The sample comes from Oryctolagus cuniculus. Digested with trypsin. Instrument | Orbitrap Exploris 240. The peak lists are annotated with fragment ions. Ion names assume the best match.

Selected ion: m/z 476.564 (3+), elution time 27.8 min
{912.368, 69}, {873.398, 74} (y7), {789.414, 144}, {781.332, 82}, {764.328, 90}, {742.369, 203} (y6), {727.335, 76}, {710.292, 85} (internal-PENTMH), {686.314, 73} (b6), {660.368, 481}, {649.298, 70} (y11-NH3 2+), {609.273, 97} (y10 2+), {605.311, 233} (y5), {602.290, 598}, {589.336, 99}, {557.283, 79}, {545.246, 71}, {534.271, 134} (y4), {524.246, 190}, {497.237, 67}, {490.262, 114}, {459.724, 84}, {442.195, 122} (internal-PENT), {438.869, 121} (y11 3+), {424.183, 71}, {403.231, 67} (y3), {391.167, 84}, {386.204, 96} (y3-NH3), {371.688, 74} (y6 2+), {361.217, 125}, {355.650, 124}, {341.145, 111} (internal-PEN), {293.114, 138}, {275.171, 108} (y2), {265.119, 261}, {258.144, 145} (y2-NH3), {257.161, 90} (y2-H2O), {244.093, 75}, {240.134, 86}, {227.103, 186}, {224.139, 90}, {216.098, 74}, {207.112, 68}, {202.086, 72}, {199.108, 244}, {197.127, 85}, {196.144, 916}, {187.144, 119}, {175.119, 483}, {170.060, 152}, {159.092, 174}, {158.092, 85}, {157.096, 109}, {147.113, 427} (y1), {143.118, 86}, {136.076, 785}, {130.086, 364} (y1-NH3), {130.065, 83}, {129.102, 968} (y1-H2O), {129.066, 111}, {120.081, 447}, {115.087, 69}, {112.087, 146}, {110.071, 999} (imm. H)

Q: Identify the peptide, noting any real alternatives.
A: LPENTMHAMQQK (99%)